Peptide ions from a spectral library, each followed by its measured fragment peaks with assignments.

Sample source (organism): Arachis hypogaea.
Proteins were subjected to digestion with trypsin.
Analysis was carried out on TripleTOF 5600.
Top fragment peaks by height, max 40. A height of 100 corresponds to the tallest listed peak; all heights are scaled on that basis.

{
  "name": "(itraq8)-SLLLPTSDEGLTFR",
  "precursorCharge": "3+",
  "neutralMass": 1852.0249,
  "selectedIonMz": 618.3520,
  "mzs": [143.10, 145.10, 171.11, 175.12, 181.09, 199.11, 201.18, 219.19, 221.13, 268.13, 305.21, 322.19, 374.23, 392.24, 401.17, 406.21, 423.24, 459.32, 477.33, 487.32, 505.33, 590.42, 593.35, 703.51, 704.38, 722.39, 731.50, 837.42, 838.44, 924.46, 925.48, 1025.51, 1026.53, 1035.46, 1035.50, 1104.54, 1104.57, 1122.55, 1122.56, 1123.60],
  "intensities": [4, 4, 16, 10, 5, 9, 4, 4, 4, 4, 4, 6, 26, 45, 8, 4, 10, 6, 19, 25, 100, 22, 36, 5, 5, 41, 56, 14, 4, 46, 7, 39, 6, 5, 12, 17, 6, 25, 87, 4],
  "annotation": ["", "", "", "y1", "", "", "", "", "", "", "", "y2", "", "b1", "PTSD internal", "y3-NH3", "y3", "", "a2", "b2-H2O", "b2", "a3", "y5", "a4", "y6-H2O", "y6", "b4", "y7", "", "y8", "", "y9", "", "", "", "y10-H2O", "", "y10", "", ""]
}
Conf.: near certain

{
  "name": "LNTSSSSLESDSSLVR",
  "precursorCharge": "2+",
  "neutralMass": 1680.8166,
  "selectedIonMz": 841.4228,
  "mzs": [147.11, 183.11, 188.10, 219.19, 228.13, 329.18, 412.27, 451.32, 461.28, 496.21, 512.28, 513.28, 516.29, 561.33, 659.29, 676.37, 762.34, 763.40, 823.42, 892.44, 892.46, 893.43, 1004.47, 1005.01, 1005.05, 1005.55, 1092.55, 1092.59, 1167.52, 1179.60, 1179.64, 1266.61, 1266.66, 1353.65, 1353.71, 1454.74, 1455.71, 1664.84, 1681.87, 1682.00],
  "intensities": [16, 18, 18, 18, 42, 30, 17, 22, 18, 22, 19, 22, 38, 56, 21, 22, 20, 60, 17, 18, 54, 30, 42, 18, 22, 100, 38, 30, 24, 50, 18, 47, 28, 47, 38, 17, 22, 26, 51, 40],
  "annotation": ["", "", "", "", "b2", "b3", "", "", "", "", "", "", "", "y5", "b7-H2O", "y6", "", "y7", "", "y8", "", "", "", "", "", "", "y10", "", "", "y11", "", "y12", "", "y13", "", "", "", "", "", ""]
}
Conf.: near certain

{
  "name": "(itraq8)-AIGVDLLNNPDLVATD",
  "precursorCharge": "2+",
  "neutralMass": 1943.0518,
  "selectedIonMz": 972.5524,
  "mzs": [213.08, 235.09, 326.17, 327.12, 376.24, 440.22, 489.32, 489.34, 546.36, 645.43, 730.37, 760.45, 760.48, 799.46, 873.52, 873.53, 873.55, 886.49, 986.62, 986.65, 986.67, 1096.62, 1096.66, 1097.61, 1100.67, 1100.70, 1100.73, 1182.63, 1197.66, 1214.67, 1214.70, 1214.75, 1214.78, 1215.75, 1409.77, 1410.80, 1426.79, 1494.86, 1943.18, 1945.05],
  "intensities": [56, 24, 47, 21, 46, 17, 22, 47, 19, 39, 19, 61, 24, 19, 31, 21, 63, 21, 36, 49, 17, 96, 45, 33, 42, 49, 18, 19, 17, 20, 100, 28, 25, 54, 41, 18, 27, 17, 24, 28],
  "annotation": ["", "y2", "PDL internal", "", "b1", "NPDL internal", "", "b2", "b3", "b4", "y7", "b5", "", "", "", "b6", "", "", "b7", "", "", "", "", "", "b8", "", "", "", "b9-NH3", "", "b9", "", "", "", "b11-NH3", "", "b11", "", "", ""]
}
Conf.: near certain